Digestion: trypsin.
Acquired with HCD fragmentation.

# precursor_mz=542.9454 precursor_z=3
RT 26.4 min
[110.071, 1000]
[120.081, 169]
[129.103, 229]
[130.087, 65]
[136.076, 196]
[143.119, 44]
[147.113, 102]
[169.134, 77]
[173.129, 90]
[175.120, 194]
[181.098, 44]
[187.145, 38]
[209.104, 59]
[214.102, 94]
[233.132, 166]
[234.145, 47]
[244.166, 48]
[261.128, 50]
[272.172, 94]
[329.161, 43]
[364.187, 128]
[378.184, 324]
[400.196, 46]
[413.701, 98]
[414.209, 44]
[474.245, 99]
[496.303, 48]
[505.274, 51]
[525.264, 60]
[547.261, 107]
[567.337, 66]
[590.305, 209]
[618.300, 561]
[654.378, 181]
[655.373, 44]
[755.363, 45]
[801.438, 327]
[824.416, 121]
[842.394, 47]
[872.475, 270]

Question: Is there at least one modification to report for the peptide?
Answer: Negative.

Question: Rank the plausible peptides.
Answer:
#1 RGDAFAHAFSAHLAR	near certain, 99%

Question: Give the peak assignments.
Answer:
- Imm-H, 110.07
- Imm-F, 120.08
- y1, 175.12
- internal AH, 209.10
- b3, 329.16
- b7++, 378.18
- b4, 400.20
- b8++, 413.70
- y4, 496.30
- y9++, 505.27
- b5, 547.26
- y5, 567.34
- a6, 590.31
- b6, 618.30
- y6, 654.38
- b7, 755.36
- y7, 801.44
- y8, 872.48

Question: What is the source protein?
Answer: Pantothenate kinase 2 (LOC123112822, A0A3B6LQX3), residues 580 to 594 (shared; other genes: 3).

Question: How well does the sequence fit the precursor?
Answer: m/z calculated: 542.9464. Resulting error: -1.9 ppm.

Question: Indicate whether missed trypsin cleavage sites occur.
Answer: n = 1; after R1.